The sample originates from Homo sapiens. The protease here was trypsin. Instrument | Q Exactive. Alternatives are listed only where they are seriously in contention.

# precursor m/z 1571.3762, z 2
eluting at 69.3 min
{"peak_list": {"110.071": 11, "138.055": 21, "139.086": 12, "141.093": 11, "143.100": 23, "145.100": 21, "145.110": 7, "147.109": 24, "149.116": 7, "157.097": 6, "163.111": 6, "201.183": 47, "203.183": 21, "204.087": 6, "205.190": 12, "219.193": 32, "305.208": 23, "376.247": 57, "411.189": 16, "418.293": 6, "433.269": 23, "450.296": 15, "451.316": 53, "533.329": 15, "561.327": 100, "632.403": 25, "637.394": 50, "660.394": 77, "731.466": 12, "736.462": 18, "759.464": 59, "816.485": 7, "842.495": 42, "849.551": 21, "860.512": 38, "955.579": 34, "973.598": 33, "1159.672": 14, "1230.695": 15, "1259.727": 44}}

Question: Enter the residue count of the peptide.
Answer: It contains 25 residues.

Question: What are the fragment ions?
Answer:
451.316,y1 +K[+304.2054]
637.394,y2 +W
736.462,y3 +V
849.551,y4 +L
1259.727,y8
376.247,b1 +[+304.2054]-A
433.269,b2 +G
561.327,b3 +Q
660.394,b4 +V
759.464,b5 +V
860.512,b6 +T
973.598,b7 +I
1159.672,b8 +W
842.495,b6-H2O
955.579,b7-H2O
533.329,a3
632.403,a4
731.466,a5
110.071,imm(H)

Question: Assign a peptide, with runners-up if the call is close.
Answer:
  [+304.2054]-AGQVVTIWAAGAGATHSPPTDLVWK[+304.2054]	0.90

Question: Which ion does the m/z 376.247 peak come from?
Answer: mz=376.247; ion=b1; description=the first residue (A), charge 1+

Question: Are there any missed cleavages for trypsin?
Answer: No missed cleavages.

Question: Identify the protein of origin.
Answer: Prelamin-A/C (LMNA, P02545), residues 491 to 515.